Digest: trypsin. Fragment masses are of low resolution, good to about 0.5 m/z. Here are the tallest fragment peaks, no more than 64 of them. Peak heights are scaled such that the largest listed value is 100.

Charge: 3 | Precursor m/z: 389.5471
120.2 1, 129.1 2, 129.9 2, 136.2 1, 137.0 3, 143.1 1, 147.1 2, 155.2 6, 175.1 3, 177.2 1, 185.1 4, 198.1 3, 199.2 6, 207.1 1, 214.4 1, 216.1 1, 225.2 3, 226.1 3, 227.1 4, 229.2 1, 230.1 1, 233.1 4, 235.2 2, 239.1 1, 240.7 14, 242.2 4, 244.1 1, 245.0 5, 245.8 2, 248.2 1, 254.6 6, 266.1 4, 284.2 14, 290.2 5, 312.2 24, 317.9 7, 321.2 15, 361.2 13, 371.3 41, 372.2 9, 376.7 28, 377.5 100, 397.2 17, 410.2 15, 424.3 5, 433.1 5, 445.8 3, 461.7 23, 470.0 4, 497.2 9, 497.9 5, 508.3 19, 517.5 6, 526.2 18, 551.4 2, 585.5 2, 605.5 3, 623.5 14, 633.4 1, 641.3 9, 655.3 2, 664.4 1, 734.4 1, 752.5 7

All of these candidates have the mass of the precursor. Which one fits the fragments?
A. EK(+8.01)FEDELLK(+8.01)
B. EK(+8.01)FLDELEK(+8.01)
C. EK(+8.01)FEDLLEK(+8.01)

EK(+8.01)FLDELEK(+8.01), labeled B.

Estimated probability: 99%
Peak identities: y6(2+) = 377.5, b6-18(2+) = 376.7, b5-18(2+) or y5-18(2+) = 312.2, b4-18 or y4-18 = 508.3, y4 or b4 = 526.2, y3 = 397.2, y5(2+) or b5(2+) = 321.2, y2 = 284.2, y5 or b5 = 641.3, y1 = 155.2, y3(2+) = 199.2